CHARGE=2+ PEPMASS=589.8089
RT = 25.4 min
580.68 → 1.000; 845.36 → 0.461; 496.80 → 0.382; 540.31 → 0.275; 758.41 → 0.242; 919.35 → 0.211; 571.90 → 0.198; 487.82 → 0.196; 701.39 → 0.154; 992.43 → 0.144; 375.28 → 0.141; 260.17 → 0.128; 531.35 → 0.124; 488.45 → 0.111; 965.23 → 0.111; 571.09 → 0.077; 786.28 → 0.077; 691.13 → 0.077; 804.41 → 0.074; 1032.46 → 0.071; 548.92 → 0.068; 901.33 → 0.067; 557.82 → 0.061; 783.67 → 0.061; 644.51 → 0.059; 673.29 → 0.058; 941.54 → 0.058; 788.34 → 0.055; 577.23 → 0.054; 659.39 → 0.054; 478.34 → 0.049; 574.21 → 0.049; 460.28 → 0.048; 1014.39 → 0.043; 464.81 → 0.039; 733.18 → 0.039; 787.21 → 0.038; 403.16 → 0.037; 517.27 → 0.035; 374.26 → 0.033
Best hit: VSM[+15.9949]SGGGVLDLK
Conf.: high
Elemental formula: C49H87N13O18S
Calculated mass: 1177.6013 Da
Precursor mass error: +1.7 ppm
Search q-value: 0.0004
Protein match: Flagellar hook-associated protein 2 (FXB42_08965, A0A5D0WPJ0)
Position in protein: 219-230
Taxon: Acetobacterium wieringae
Residues the ladder does not order: G7-V8
Assigned peaks:
- 580.68: parent-H2O 2+
- 845.36: y9
- 496.80: y10 2+
- 540.31: y11 2+
- 758.41: y8
- 919.35: b10
- 487.82: y10-H2O 2+
- 701.39: y7
- 992.43: y10
- 375.28: y3
- 260.17: y2
- 531.35: y11-H2O 2+
- 488.45: y4
- 786.28: b9-H2O
- 691.13: b8
- 804.41: b9
- 1032.46: b11
- 901.33: b10-H2O
- 644.51: y6
- 673.29: b8-H2O
- 478.34: b5
- 574.21: b7-H2O
- 460.28: b5-H2O
- 1014.39: b11-H2O
- 787.21: b9-H2O isotope
- 403.16: b4-H2O
- 517.27: b6-H2O

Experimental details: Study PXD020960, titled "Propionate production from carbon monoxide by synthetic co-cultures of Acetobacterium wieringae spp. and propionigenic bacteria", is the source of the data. Species listed for the study: Acetobacterium wieringae and Anaerotignum neopropionicum DSM 3847. Experimental condition: strain: Acetobacterium wieringae strain JM + Anaerotignum neopropionicum DSM 3847; material: cell pellet; treatment: carbon monoxide with 20 mM acetate; medium: basal medium with 1 mM formate, 0.1 g/L yeast extract, 20 mM acetate, CO/N2/CO2 (50:30:20) headspace; time: day 15; extract: SDS lysate, in-gel trypsin digest; fraction: gel slice 2. Peptides were generated by digestion with trypsin. How were the spectra acquired? On LTQ Orbitrap, using CID. Low-resolution MS/MS; allow 0.5 m/z on fragment masses.